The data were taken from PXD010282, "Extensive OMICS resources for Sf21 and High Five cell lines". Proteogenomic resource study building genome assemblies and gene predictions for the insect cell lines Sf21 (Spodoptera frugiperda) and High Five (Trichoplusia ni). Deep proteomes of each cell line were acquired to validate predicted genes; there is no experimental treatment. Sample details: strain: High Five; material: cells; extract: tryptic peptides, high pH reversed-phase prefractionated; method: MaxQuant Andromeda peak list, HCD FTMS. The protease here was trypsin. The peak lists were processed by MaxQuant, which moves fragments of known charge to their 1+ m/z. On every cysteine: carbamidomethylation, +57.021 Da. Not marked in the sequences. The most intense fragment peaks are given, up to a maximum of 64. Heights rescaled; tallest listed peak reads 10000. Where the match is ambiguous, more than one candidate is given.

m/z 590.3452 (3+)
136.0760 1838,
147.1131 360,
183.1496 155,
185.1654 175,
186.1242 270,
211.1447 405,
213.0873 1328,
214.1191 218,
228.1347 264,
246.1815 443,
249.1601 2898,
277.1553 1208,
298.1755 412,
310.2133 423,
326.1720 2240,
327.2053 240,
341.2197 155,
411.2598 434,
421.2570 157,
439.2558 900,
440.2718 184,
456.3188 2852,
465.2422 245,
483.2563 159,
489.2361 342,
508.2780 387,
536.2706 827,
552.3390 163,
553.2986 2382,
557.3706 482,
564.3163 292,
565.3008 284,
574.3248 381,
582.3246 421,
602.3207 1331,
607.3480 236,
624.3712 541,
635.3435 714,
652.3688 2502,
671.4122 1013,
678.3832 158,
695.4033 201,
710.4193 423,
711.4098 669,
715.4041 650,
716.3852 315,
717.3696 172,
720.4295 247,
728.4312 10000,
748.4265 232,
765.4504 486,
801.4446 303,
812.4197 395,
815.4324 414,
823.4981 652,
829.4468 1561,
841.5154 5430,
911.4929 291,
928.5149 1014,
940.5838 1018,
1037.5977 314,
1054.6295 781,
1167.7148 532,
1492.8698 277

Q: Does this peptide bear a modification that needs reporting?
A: None.

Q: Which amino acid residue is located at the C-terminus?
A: Lysine (K)

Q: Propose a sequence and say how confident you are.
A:
1. IYPDILNVIGNTPLVK	99%

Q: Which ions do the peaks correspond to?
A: 136.0760 is immonium Y, 147.1131 is y1, 183.1496 is int. PL-CO, 186.1242 is int. NV-CO, 211.1447 is int. PL, 213.0873 is int. PD, 214.1191 is int. NV, 228.1347 is int. LN, 246.1815 is y2, 249.1601 is a2, 277.1553 is b2, 310.2133 is int. PLV, 326.1720 is int. PDI, 327.2053 is y6-H2O++, 341.2197 is int. ILN, 411.2598 is int. TPLV, 421.2570 is y8++, 439.2558 is int. PDIL, 456.3188 is y4, 489.2361 is b4, 553.2986 is int. PDILN, 557.3706 is y5, 574.3248 is a5, 602.3207 is b5, 652.3688 is int. PDILNV, 671.4122 is y6, 710.4193 is y7-H2O, 711.4098 is y7-NH3, 715.4041 is b6, 728.4312 is y7, 812.4197 is b7-NH3, 823.4981 is y8-H2O, 829.4468 is b7, 841.5154 is y8, 911.4929 is b8-NH3, 928.5149 is b8, 940.5838 is y9, 1037.5977 is y10-NH3, 1054.6295 is y10, 1167.7148 is y11, 1492.8698 is y14

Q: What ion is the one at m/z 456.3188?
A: The signal at m/z 456.3188 corresponds to y4, namely the last 4 residues (PLVK), charge 1+.